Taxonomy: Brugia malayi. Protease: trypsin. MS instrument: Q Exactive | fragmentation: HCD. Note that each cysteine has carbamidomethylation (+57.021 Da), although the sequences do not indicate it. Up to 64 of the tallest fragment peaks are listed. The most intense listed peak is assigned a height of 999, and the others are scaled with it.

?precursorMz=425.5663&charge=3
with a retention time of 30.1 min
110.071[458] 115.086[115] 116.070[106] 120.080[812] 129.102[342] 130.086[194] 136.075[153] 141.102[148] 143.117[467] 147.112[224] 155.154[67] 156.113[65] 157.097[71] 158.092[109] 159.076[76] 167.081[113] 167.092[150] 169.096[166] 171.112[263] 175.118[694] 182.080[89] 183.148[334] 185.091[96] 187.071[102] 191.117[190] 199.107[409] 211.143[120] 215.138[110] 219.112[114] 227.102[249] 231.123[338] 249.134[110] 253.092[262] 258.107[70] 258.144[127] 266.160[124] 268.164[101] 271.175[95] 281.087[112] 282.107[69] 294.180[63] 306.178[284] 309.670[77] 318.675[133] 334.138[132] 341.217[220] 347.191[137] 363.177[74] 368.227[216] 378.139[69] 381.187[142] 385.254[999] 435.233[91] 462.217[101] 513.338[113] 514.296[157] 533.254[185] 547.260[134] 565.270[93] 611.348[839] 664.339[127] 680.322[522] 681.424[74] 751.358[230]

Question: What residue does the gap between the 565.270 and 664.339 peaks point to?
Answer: Between the peaks lies a gap of 99.069, matching valine (V), for which the residue mass is 99.068.

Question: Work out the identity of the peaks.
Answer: 175.118 is y(1); 385.254 is y(3); 514.296 is y(4); 611.348 is y(5); 306.178 is y(5)^2; 266.160 is b(2); 381.187 is b(3); 565.270 is b(5); 664.339 is b(6); 158.092 is y(1)-NH3; 271.175 is y(2)-NH3; 368.227 is y(3)-NH3; 249.134 is b(2)-NH3; 363.177 is b(3)-H2O; 547.260 is b(5)-H2O; 110.071 is H immonium

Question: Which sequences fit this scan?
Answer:
1. KHDPSVPEPIR, 99%

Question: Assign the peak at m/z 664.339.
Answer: That's b(6) at m/z 664.339, in other words the first 6 residues (KHDPSV), charge 1+.

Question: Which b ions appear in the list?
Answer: b2, b3, b5 and b6.

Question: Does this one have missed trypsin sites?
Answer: 1 (after K1).